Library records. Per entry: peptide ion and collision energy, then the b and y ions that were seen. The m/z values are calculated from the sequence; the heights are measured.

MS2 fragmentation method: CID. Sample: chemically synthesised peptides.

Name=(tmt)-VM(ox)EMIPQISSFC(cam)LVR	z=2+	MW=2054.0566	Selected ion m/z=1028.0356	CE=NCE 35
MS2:
605.317 : 6% "b3";
736.357 : 17% "b4";
849.441 : 39% "b5";
868.435 : 11% "y7";
981.519 : 6% "y8";
1206.630 : 100% "y10";
1319.714 : 11% "y11";
1450.755 : 11% "y12"

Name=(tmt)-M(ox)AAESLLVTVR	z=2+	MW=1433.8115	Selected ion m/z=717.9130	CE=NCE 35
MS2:
274.187 : 4% "y2";
375.235 : 25% "y3";
377.206 : 29% "b1";
448.243 : 15% "b2";
458.777 : 4% "y8++";
474.303 : 31% "y4";
519.280 : 13% "b3";
587.388 : 31% "y5";
648.322 : 35% "b4";
700.472 : 60% "y6";
735.354 : 13% "b5";
787.504 : 87% "y7";
848.439 : 37% "b6";
916.546 : 40% "y8";
961.523 : 44% "b7";
987.583 : 50% "y9";
1058.620 : 100% "y10";
1060.591 : 46% "b8";
1161.639 : 12% "b9";
1260.707 : 13% "b10"

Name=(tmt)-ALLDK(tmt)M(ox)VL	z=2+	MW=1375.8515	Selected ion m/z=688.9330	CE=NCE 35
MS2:
301.207 : 15% "b1";
414.291 : 17% "b2";
500.334 : 26% "b5++";
527.375 : 17% "b3";
573.852 : 22% "b6++";
623.386 : 47% "b7++";
642.402 : 100% "b4";
735.464 : 51% "y4";
850.491 : 12% "y5";
963.575 : 10% "y6";
999.660 : 2% "b5";
1076.659 : 10% "y7"

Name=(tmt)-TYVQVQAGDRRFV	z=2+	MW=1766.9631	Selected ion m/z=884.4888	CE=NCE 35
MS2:
331.218 : 4% "b1";
421.256 : 10% "y3";
494.281 : 7% "b2";
577.357 : 73% "y4";
588.318 : 1% "y10++";
593.350 : 10% "b3";
637.852 : 1% "y11++";
674.365 : 3% "b10++";
692.384 : 1% "y5";
719.383 : 2% "y12++";
721.408 : 17% "b4";
749.405 : 2% "y6";
752.415 : 23% "b11++";
820.477 : 62% "b5";
825.949 : 62% "b12++";
948.535 : 11% "b6";
1019.572 : 9% "b7";
1047.569 : 1% "y9";
1076.594 : 3% "b8";
1175.628 : 2% "y10";
1191.621 : 100% "b9";
1347.722 : 4% "b10"

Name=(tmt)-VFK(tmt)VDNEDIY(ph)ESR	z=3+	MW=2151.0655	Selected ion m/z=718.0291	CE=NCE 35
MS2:
262.151 : 12% "y2";
329.239 : 6% "b1";
391.194 : 1% "y3";
417.286 : 9% "b3++";
466.820 : 5% "b4++";
476.307 : 3% "b2";
524.334 : 100% "b5++";
581.355 : 6% "b6++";
634.223 : 5% "y4";
645.877 : 12% "b7++";
660.261 : 1% "y10++";
703.390 : 68% "b8++";
747.307 : 26% "y5";
759.932 : 17% "b9++";
833.565 : 2% "b3";
838.890 : 2% "y11++";
862.334 : 9% "y6";
881.447 : 14% "b10++";
912.424 : 17% "y12++";
932.633 : 5% "b4";
945.968 : 51% "b11++";
989.484 : 15% "b12++";
991.377 : 2% "y7";
1047.660 : 3% "b5";
1105.420 : 32% "y8";
1220.447 : 3% "y9";
1319.515 : 1% "y10"

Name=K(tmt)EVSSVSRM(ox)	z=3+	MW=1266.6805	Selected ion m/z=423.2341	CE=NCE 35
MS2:
166.053 : 22% "y1";
254.631 : 4% "y4++";
293.692 : 26% "b3++";
298.147 : 17% "y5++";
322.154 : 13% "y2";
337.208 : 35% "b4++";
341.663 : 39% "y6++";
380.724 : 48% "b5++";
391.197 : 61% "y7++";
409.186 : 100% "y3";
430.258 : 35% "b6++";
473.774 : 9% "b7++";
487.308 : 39% "b2";
508.255 : 43% "y4";
551.825 : 65% "b8++";
586.376 : 35% "b3";
595.287 : 39% "y5";
673.408 : 13% "b4";
682.319 : 22% "y6"